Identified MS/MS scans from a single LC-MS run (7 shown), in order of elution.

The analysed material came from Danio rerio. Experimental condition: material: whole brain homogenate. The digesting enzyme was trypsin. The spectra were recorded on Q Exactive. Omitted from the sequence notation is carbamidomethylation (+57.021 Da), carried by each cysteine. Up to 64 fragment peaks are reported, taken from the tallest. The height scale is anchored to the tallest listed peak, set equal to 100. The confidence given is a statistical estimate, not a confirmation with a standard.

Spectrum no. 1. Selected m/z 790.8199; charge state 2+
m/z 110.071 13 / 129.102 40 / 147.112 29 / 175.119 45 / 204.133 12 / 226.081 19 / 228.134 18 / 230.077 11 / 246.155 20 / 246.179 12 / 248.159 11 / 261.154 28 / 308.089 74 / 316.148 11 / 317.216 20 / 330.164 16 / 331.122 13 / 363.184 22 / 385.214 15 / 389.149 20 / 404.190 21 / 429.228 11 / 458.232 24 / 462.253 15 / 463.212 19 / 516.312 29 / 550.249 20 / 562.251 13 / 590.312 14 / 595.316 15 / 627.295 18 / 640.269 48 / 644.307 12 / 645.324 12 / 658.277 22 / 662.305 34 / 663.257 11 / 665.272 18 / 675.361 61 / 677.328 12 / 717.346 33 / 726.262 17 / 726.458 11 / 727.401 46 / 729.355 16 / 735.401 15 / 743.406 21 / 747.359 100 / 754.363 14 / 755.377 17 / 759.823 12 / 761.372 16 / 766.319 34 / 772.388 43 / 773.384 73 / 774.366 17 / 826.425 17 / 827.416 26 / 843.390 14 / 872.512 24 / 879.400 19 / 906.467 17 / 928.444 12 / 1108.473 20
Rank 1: ENNDDNLTDSSDNK 0.90
Mods: none
Calculated monoisotopic mass: 1579.6234 Da
Peak assignments:
m/z 110.071 13 <unknown> / 129.102 40 <y1-H2O+> / 147.112 29 <y1+> / 175.119 45 <unknown> / 204.133 12 <unknown> / 226.081 19 <b2-H2O+> / 228.134 18 <unknown> / 230.077 11 <unknown> / 246.155 20 <unknown> / 246.179 12 <unknown> / 248.159 11 <unknown> / 261.154 28 <y2+> / 308.089 74 <unknown> / 316.148 11 <unknown> / 317.216 20 <unknown> / 330.164 16 <unknown> / 331.122 13 <unknown> / 363.184 22 <unknown> / 385.214 15 <unknown> / 389.149 20 <unknown> / 404.190 21 <unknown> / 429.228 11 <unknown> / 458.232 24 <unknown> / 462.253 15 <unknown> / 463.212 19 <y4+> / 516.312 29 <unknown> / 550.249 20 <y5+> / 562.251 13 <unknown> / 590.312 14 <unknown> / 595.316 15 <unknown> / 627.295 18 <unknown> / 640.269 48 <unknown> / 644.307 12 <unknown> / 645.324 12 <unknown> / 658.277 22 <unknown> / 662.305 34 <unknown> / 663.257 11 <unknown> / 665.272 18 <y6+> / 675.361 61 <unknown> / 677.328 12 <unknown> / 717.346 33 <unknown> / 726.262 17 <unknown> / 726.458 11 <unknown> / 727.401 46 <unknown> / 729.355 16 <unknown> / 735.401 15 <unknown> / 743.406 21 <unknown> / 747.359 100 <unknown> / 754.363 14 <unknown> / 755.377 17 <unknown> / 759.823 12 <unknown> / 761.372 16 <unknown> / 766.319 34 <y7+> / 772.388 43 <unknown> / 773.384 73 <unknown> / 774.366 17 <unknown> / 826.425 17 <unknown> / 827.416 26 <unknown> / 843.390 14 <unknown> / 872.512 24 <unknown> / 879.400 19 <y8+> / 906.467 17 <unknown> / 928.444 12 <unknown> / 1108.473 20 <y10+>

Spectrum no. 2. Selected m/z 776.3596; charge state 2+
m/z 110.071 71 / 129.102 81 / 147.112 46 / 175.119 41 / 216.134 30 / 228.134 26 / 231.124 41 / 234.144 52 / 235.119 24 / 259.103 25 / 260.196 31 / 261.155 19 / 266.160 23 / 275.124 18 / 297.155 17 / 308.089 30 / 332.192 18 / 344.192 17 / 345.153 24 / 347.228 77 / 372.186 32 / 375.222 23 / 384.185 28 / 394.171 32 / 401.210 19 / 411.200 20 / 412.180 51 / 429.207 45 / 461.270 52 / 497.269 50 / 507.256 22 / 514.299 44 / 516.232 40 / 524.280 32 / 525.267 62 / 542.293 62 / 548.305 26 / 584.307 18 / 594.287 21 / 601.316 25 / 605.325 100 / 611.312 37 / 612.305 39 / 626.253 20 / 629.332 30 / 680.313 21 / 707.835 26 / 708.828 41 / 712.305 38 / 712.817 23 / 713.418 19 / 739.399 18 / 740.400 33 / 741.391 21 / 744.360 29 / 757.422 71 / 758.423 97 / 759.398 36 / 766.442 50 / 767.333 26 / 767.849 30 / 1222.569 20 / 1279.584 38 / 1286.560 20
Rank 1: KHEDFVTTM(ox)DANK 0.90
Mods: oxidation on M9
Calculated monoisotopic mass: 1550.7035 Da
Peak assignments:
m/z 110.071 71 <imm H> / 129.102 81 <y1-H2O+> / 147.112 46 <y1+> / 175.119 41 <unknown> / 216.134 30 <unknown> / 228.134 26 <unknown> / 231.124 41 <unknown> / 234.144 52 <unknown> / 235.119 24 <unknown> / 259.103 25 <unknown> / 260.196 31 <unknown> / 261.155 19 <y2+> / 266.160 23 <b2+> / 275.124 18 <unknown> / 297.155 17 <unknown> / 308.089 30 <unknown> / 332.192 18 <y3+> / 344.192 17 <unknown> / 345.153 24 <unknown> / 347.228 77 <unknown> / 372.186 32 <unknown> / 375.222 23 <unknown> / 384.185 28 <unknown> / 394.171 32 <unknown> / 401.210 19 <unknown> / 411.200 20 <unknown> / 412.180 51 <unknown> / 429.207 45 <b7++> / 461.270 52 <unknown> / 497.269 50 <unknown> / 507.256 22 <unknown> / 514.299 44 <unknown> / 516.232 40 <unknown> / 524.280 32 <unknown> / 525.267 62 <unknown> / 542.293 62 <unknown> / 548.305 26 <unknown> / 584.307 18 <unknown> / 594.287 21 <unknown> / 601.316 25 <unknown> / 605.325 100 <unknown> / 611.312 37 <unknown> / 612.305 39 <unknown> / 626.253 20 <unknown> / 629.332 30 <unknown> / 680.313 21 <y12-CH4SO++> / 707.835 26 <unknown> / 708.828 41 <unknown> / 712.305 38 <y12++> / 712.817 23 <unknown> / 713.418 19 <unknown> / 739.399 18 <unknown> / 740.400 33 <unknown> / 741.391 21 <unknown> / 744.360 29 <p-CH4SO++> / 757.422 71 <unknown> / 758.423 97 <unknown> / 759.398 36 <unknown> / 766.442 50 <unknown> / 767.333 26 <unknown> / 767.849 30 <p-NH3++> / 1222.569 20 <unknown> / 1279.584 38 <unknown> / 1286.560 20 <y11+>

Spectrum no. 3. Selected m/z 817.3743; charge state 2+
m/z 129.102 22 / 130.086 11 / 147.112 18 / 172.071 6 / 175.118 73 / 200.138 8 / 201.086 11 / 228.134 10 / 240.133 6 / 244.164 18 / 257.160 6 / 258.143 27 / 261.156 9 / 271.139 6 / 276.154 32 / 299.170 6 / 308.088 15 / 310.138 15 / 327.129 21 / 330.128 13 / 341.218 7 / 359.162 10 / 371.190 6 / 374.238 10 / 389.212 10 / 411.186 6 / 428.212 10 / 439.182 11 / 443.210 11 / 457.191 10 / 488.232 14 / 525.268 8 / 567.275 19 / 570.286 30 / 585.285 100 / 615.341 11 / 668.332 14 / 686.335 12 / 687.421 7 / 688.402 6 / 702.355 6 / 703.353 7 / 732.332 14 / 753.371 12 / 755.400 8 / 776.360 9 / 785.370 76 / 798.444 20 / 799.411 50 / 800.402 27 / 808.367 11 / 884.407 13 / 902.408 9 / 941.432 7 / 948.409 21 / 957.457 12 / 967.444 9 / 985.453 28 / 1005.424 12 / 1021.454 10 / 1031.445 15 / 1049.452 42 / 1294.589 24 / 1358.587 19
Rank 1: LREAM(ox)DSETPPDEK 0.90
Mods: oxidation on M5
Calculated monoisotopic mass: 1632.7301 Da
Peak assignments:
m/z 129.102 22 <y1-H2O+> / 130.086 11 <y1-NH3+> / 147.112 18 <y1+> / 172.071 6 <unknown> / 175.118 73 <unknown> / 200.138 8 <unknown> / 201.086 11 <unknown> / 228.134 10 <unknown> / 240.133 6 <unknown> / 244.164 18 <unknown> / 257.160 6 <unknown> / 258.143 27 <y2-H2O+> / 261.156 9 <unknown> / 271.139 6 <unknown> / 276.154 32 <y2+> / 299.170 6 <unknown> / 308.088 15 <unknown> / 310.138 15 <internal PPD> / 327.129 21 <unknown> / 330.128 13 <unknown> / 341.218 7 <unknown> / 359.162 10 <unknown> / 371.190 6 <unknown> / 374.238 10 <unknown> / 389.212 10 <unknown> / 411.186 6 <internal TPPD> / 428.212 10 <unknown> / 439.182 11 <internal PPDE> / 443.210 11 <unknown> / 457.191 10 <unknown> / 488.232 14 <y4+> / 525.268 8 <unknown> / 567.275 19 <y5-H2O+> / 570.286 30 <unknown> / 585.285 100 <y5+> / 615.341 11 <unknown> / 668.332 14 <b6-CH4SO+> / 686.335 12 <y6+> / 687.421 7 <unknown> / 688.402 6 <unknown> / 702.355 6 <unknown> / 703.353 7 <unknown> / 732.332 14 <b6+> / 753.371 12 <unknown> / 755.400 8 <unknown> / 776.360 9 <unknown> / 785.370 76 <p-CH4SO++> / 798.444 20 <unknown> / 799.411 50 <unknown> / 800.402 27 <unknown> / 808.367 11 <p-H2O++> / 884.407 13 <b8-CH4SO+> / 902.408 9 <y8+> / 941.432 7 <unknown> / 948.409 21 <b8+> / 957.457 12 <unknown> / 967.444 9 <unknown> / 985.453 28 <b9-CH4SO+> / 1005.424 12 <unknown> / 1021.454 10 <a9+> / 1031.445 15 <b9-H2O+> / 1049.452 42 <b9+> / 1294.589 24 <b12-CH4SO+> / 1358.587 19 <b12+>

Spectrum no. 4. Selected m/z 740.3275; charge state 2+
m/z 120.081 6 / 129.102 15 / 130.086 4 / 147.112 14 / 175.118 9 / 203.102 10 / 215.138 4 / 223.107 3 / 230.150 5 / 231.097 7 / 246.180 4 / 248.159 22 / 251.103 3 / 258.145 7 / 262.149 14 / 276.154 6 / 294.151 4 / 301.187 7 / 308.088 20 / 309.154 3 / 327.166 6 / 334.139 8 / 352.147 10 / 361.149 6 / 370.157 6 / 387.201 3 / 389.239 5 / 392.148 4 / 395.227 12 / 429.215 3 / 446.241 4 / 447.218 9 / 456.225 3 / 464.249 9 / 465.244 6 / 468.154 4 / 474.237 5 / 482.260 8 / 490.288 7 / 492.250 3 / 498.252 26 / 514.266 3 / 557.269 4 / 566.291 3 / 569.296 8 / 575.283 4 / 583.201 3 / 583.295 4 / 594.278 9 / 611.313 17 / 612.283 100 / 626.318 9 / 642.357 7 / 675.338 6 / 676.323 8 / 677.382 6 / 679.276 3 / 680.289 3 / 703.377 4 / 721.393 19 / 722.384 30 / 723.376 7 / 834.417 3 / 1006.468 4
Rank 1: TEENGDSTEAAEVK 0.90
Mods: none
Calculated monoisotopic mass: 1478.6373 Da
Peak assignments:
m/z 120.081 6 <unknown> / 129.102 15 <y1-H2O+> / 130.086 4 <y1-NH3+> / 147.112 14 <y1+> / 175.118 9 <unknown> / 203.102 10 <a2+> / 215.138 4 <unknown> / 223.107 3 <unknown> / 230.150 5 <unknown> / 231.097 7 <b2+> / 246.180 4 <y2+> / 248.159 22 <unknown> / 251.103 3 <unknown> / 258.145 7 <unknown> / 262.149 14 <unknown> / 276.154 6 <unknown> / 294.151 4 <unknown> / 301.187 7 <unknown> / 308.088 20 <unknown> / 309.154 3 <unknown> / 327.166 6 <unknown> / 334.139 8 <unknown> / 352.147 10 <unknown> / 361.149 6 <unknown> / 370.157 6 <unknown> / 387.201 3 <unknown> / 389.239 5 <unknown> / 392.148 4 <unknown> / 395.227 12 <unknown> / 429.215 3 <unknown> / 446.241 4 <unknown> / 447.218 9 <unknown> / 456.225 3 <unknown> / 464.249 9 <unknown> / 465.244 6 <unknown> / 468.154 4 <unknown> / 474.237 5 <unknown> / 482.260 8 <unknown> / 490.288 7 <unknown> / 492.250 3 <unknown> / 498.252 26 <unknown> / 514.266 3 <unknown> / 557.269 4 <unknown> / 566.291 3 <unknown> / 569.296 8 <unknown> / 575.283 4 <unknown> / 583.201 3 <unknown> / 583.295 4 <unknown> / 594.278 9 <unknown> / 611.313 17 <unknown> / 612.283 100 <unknown> / 626.318 9 <unknown> / 642.357 7 <unknown> / 675.338 6 <unknown> / 676.323 8 <unknown> / 677.382 6 <unknown> / 679.276 3 <unknown> / 680.289 3 <unknown> / 703.377 4 <unknown> / 721.393 19 <unknown> / 722.384 30 <unknown> / 723.376 7 <unknown> / 834.417 3 <y8+> / 1006.468 4 <y10+>

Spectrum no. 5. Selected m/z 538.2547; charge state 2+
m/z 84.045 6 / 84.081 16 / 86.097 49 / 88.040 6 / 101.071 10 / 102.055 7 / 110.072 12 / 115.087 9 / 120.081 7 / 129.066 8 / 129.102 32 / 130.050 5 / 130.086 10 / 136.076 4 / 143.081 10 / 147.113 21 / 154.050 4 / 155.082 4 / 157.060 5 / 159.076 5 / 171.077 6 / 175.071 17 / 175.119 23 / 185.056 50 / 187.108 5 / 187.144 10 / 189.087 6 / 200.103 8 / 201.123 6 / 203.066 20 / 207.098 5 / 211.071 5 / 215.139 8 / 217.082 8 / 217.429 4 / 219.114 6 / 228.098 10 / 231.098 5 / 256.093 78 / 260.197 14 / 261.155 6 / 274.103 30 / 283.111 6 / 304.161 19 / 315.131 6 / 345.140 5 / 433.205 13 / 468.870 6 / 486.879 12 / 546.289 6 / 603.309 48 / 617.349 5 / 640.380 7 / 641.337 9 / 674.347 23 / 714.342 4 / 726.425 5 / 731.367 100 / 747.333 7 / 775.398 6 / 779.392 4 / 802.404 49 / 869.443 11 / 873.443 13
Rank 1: DSAAGAGIEER 0.99
Mods: none
Calculated monoisotopic mass: 1074.4942 Da
Peak assignments:
m/z 84.045 6 <imm E-H2O> / 84.081 16 <unknown> / 86.097 49 <imm L/I> / 88.040 6 <a1+> / 101.071 10 <internal AG-CO> / 102.055 7 <imm E> / 110.072 12 <unknown> / 115.087 9 <internal AA-CO> / 120.081 7 <unknown> / 129.066 8 <internal AG> / 129.102 32 <unknown> / 130.050 5 <unknown> / 130.086 10 <unknown> / 136.076 4 <unknown> / 143.081 10 <internal AA> / 147.113 21 <unknown> / 154.050 4 <unknown> / 155.082 4 <unknown> / 157.060 5 <unknown> / 159.076 5 <internal SA> / 171.077 6 <unknown> / 175.071 17 <a2+> / 175.119 23 <y1+> / 185.056 50 <b2-H2O+> / 187.108 5 <unknown> / 187.144 10 <unknown> / 189.087 6 <unknown> / 200.103 8 <internal AAG> / 201.123 6 <unknown> / 203.066 20 <b2+> / 207.098 5 <unknown> / 211.071 5 <unknown> / 215.139 8 <unknown> / 217.082 8 <unknown> / 217.429 4 <unknown> / 219.114 6 <unknown> / 228.098 10 <unknown> / 231.098 5 <unknown> / 256.093 78 <b3-H2O+> / 260.197 14 <unknown> / 261.155 6 <unknown> / 274.103 30 <b3+> / 283.111 6 <unknown> / 304.161 19 <y2+> / 315.131 6 <unknown> / 345.140 5 <b4+> / 433.205 13 <y3+> / 468.870 6 <unknown> / 486.879 12 <unknown> / 546.289 6 <y4+> / 603.309 48 <y5+> / 617.349 5 <unknown> / 640.380 7 <unknown> / 641.337 9 <unknown> / 674.347 23 <y6+> / 714.342 4 <y7-NH3+> / 726.425 5 <unknown> / 731.367 100 <y7+> / 747.333 7 <unknown> / 775.398 6 <unknown> / 779.392 4 <unknown> / 802.404 49 <y8+> / 869.443 11 <unknown> / 873.443 13 <y9+>

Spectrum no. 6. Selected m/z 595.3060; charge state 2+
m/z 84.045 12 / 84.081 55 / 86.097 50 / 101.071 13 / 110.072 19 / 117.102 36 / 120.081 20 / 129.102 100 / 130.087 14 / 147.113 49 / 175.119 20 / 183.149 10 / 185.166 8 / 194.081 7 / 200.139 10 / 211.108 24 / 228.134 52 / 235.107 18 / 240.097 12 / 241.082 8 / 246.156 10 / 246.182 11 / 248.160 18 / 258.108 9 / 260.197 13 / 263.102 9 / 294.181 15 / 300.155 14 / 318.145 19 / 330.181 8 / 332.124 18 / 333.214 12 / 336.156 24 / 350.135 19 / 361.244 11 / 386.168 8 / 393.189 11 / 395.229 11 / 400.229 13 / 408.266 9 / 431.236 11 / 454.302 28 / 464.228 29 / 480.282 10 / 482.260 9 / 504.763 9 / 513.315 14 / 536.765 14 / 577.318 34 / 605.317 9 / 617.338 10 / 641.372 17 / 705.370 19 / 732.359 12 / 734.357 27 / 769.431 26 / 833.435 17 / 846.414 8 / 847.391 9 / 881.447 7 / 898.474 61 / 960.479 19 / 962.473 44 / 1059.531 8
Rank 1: VQEQQLAM(ox)AR 0.99
Mods: oxidation on M8
Calculated monoisotopic mass: 1188.5921 Da
Peak assignments:
m/z 84.045 12 <imm E-H2O> / 84.081 55 <unknown> / 86.097 50 <imm L/I> / 101.071 13 <imm Q> / 110.072 19 <unknown> / 117.102 36 <unknown> / 120.081 20 <unknown> / 129.102 100 <unknown> / 130.087 14 <unknown> / 147.113 49 <unknown> / 175.119 20 <y1+> / 183.149 10 <unknown> / 185.166 8 <unknown> / 194.081 7 <unknown> / 200.139 10 <a2+> / 211.108 24 <b2-NH3+> / 228.134 52 <b2+> / 235.107 18 <unknown> / 240.097 12 <unknown> / 241.082 8 <unknown> / 246.156 10 <y2+> / 246.182 11 <unknown> / 248.160 18 <unknown> / 258.108 9 <unknown> / 260.197 13 <unknown> / 263.102 9 <unknown> / 294.181 15 <unknown> / 300.155 14 <unknown> / 318.145 19 <unknown> / 330.181 8 <unknown> / 332.124 18 <unknown> / 333.214 12 <unknown> / 336.156 24 <unknown> / 350.135 19 <unknown> / 361.244 11 <unknown> / 386.168 8 <internal QEQ> / 393.189 11 <y3+> / 395.229 11 <unknown> / 400.229 13 <y4-CH4SO+> / 408.266 9 <unknown> / 431.236 11 <unknown> / 454.302 28 <unknown> / 464.228 29 <y4+> / 480.282 10 <unknown> / 482.260 9 <unknown> / 504.763 9 <unknown> / 513.315 14 <y5-CH4SO+> / 536.765 14 <y9-H2O++> / 577.318 34 <y5+> / 605.317 9 <unknown> / 617.338 10 <unknown> / 641.372 17 <y6-CH4SO+> / 705.370 19 <y6+> / 732.359 12 <unknown> / 734.357 27 <unknown> / 769.431 26 <y7-CH4SO+> / 833.435 17 <y7+> / 846.414 8 <unknown> / 847.391 9 <unknown> / 881.447 7 <unknown> / 898.474 61 <y8-CH4SO+> / 960.479 19 <unknown> / 962.473 44 <y8+> / 1059.531 8 <unknown>

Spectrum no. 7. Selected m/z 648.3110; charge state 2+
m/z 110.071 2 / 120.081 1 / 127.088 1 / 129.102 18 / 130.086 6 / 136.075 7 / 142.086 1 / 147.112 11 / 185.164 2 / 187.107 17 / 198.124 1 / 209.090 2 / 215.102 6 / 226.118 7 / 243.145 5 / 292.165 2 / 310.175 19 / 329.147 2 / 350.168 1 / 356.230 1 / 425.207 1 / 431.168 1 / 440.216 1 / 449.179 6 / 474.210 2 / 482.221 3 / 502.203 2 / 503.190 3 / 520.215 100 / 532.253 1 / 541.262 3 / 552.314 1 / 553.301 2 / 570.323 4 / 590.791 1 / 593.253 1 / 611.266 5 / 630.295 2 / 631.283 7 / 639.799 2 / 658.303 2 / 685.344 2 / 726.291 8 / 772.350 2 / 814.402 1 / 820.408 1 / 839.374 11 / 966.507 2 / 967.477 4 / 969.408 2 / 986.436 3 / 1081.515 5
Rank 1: DVNKLDEGDYK 0.99
Mods: none
Calculated monoisotopic mass: 1294.6041 Da
Peak assignments:
m/z 110.071 2 <unknown> / 120.081 1 <unknown> / 127.088 1 <unknown> / 129.102 18 <y1-H2O+> / 130.086 6 <y1-NH3+> / 136.075 7 <imm Y> / 142.086 1 <unknown> / 147.112 11 <y1+> / 185.164 2 <unknown> / 187.107 17 <a2+> / 198.124 1 <unknown> / 209.090 2 <unknown> / 215.102 6 <b2+> / 226.118 7 <unknown> / 243.145 5 <internal NK> / 292.165 2 <y2-H2O+> / 310.175 19 <y2+> / 329.147 2 <b3+> / 350.168 1 <unknown> / 356.230 1 <internal NKL> / 425.207 1 <y3+> / 431.168 1 <unknown> / 440.216 1 <b4-NH3+> / 449.179 6 <unknown> / 474.210 2 <unknown> / 482.221 3 <y4+> / 502.203 2 <unknown> / 503.190 3 <unknown> / 520.215 100 <unknown> / 532.253 1 <y9-H2O++> / 541.262 3 <y9++> / 552.314 1 <b5-H2O+> / 553.301 2 <b5-NH3+> / 570.323 4 <b5+> / 590.791 1 <y10++> / 593.253 1 <y5-H2O+> / 611.266 5 <y5+> / 630.295 2 <unknown> / 631.283 7 <unknown> / 639.799 2 <p-NH3++> / 658.303 2 <unknown> / 685.344 2 <b6+> / 726.291 8 <y6+> / 772.350 2 <unknown> / 814.402 1 <b7+> / 820.408 1 <unknown> / 839.374 11 <y7+> / 966.507 2 <unknown> / 967.477 4 <y8+> / 969.408 2 <b9-NH3+> / 986.436 3 <b9+> / 1081.515 5 <y9+>